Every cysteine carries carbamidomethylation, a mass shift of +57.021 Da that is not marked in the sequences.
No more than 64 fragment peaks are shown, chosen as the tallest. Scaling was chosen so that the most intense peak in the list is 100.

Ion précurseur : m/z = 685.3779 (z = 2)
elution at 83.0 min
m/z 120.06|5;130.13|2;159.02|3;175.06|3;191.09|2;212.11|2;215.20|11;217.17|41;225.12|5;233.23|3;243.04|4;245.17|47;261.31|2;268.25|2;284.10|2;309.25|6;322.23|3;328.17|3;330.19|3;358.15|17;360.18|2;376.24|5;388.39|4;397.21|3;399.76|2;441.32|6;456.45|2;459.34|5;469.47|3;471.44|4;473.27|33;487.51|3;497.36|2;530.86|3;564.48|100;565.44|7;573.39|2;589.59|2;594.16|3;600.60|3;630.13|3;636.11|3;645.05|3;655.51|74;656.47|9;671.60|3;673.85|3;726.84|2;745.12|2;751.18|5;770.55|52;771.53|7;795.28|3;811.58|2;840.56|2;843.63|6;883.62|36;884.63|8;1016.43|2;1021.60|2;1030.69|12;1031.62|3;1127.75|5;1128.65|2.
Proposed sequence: EIPFIDPVAAAAR (confidence 99%)
Mods: none; Elemental formula: C63H100N16O18; Calculated monoisotopic mass: 1368.7402 Da; Matched intensity: 56%; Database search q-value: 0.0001; Observed mass: 1368.741 Da
Ion assignments:
- 388.39: y4
- 655.51: y7
- 770.55: y8
- 883.62: y9
- 1030.69: y10
- 1127.75: y11
- 564.48: y11 2+
- 487.51: b4
- 600.60: b5
- 441.32: y5-H2O
- 322.23: b3-H2O
- 469.47: b4-H2O
- 215.20: a2
- 656.47: y7 M+1
- 771.53: y8 M+1
- 884.63: y9 M+1
- 1031.62: y10 M+1
- 1128.65: y11 M+1

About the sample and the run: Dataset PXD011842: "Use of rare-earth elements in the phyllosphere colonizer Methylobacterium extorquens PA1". Species sampled: Methylorubrum extorquens PA1. Sample conditions: strain: PA1; material: bacterial cells. The peptides come from proteins digested with trypsin. Spectra were recorded on Orbitrap Fusion using HCD fragmentation. Low-resolution MS/MS; allow 0.5 m/z on fragment masses.